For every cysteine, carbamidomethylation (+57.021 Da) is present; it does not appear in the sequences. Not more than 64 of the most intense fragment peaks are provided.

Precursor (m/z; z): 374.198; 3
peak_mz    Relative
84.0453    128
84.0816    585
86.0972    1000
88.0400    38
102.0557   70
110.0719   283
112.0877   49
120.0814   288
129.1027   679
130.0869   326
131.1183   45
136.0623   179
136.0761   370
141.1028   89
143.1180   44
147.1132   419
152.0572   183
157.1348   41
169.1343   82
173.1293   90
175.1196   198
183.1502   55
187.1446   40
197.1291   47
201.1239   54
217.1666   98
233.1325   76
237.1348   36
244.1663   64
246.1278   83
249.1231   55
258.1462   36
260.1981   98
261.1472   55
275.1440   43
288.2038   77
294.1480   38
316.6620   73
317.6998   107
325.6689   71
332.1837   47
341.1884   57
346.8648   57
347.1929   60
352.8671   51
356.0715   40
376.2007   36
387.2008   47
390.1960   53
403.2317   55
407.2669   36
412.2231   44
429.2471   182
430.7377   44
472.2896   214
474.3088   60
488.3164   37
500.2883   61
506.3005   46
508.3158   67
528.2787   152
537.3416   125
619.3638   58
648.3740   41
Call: M(ox)LTNHTFIK (0.98)
Chemical formula: C50H81N13O14S
Calculated monoisotopic mass: 1119.5747 Da
Explained intensity: 50%
Bond coverage: 5 of 8
Protein: Dual specificity mitogen-activated protein kinase kinase 2 (MAP2K2, P36507)
Assigned peaks: imm K-NH3 = 84.0816 | imm L/I = 86.0972 | imm H = 110.0719 | imm F = 120.0814 | y1-H2O = 129.1027 | y1-NH3 = 130.0869 | y1 = 147.1132 | b2-CH4SO = 197.1291 | a2 = 233.1325 | y2 = 260.1981 | p-CH4SO^3 = 352.8671 | y3 = 407.2669 | b4-CH4SO = 412.2231 | y7^2 = 430.7377 | y4 = 508.3158

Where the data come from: This sample is of Homo sapiens origin. Sample conditions: time: 1 h; method: label-free. The proteins underwent trypsin digestion. The fragments were produced by HCD.